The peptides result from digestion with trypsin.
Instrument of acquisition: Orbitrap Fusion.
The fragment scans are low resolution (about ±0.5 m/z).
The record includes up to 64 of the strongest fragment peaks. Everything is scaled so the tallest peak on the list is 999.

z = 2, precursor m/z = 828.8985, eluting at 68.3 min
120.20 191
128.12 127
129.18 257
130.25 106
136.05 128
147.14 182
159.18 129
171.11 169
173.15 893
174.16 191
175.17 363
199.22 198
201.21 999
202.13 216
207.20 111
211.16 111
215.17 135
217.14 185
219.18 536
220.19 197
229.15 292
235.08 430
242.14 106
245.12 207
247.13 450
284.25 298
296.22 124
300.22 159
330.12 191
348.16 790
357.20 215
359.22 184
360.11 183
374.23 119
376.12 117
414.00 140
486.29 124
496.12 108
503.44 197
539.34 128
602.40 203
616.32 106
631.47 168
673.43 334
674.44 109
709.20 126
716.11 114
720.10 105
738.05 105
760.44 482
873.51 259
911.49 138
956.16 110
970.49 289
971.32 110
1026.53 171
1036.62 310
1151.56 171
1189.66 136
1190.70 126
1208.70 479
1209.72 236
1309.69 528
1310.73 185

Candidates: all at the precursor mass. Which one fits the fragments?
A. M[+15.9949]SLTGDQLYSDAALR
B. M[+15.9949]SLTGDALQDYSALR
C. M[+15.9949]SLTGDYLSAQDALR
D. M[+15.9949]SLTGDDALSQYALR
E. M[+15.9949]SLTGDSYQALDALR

Candidate C, M[+15.9949]SLTGDYLSAQDALR.

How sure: firm, 99%
Peaks accounted for: a1 = 120.20; immonium Y = 136.05; y1 = 175.17; a2 = 207.20; b2-H2O = 217.14; b2 = 235.08; b3-H2O = 330.12; b3 = 348.16; y3 = 359.22; y5 = 602.40; y6 = 673.43; y6 13C = 674.44; y7 = 760.44; y8 = 873.51; y9 = 1036.62; y10 = 1151.56; y11 = 1208.70; y11 13C = 1209.72; y12 = 1309.69; y12 13C = 1310.73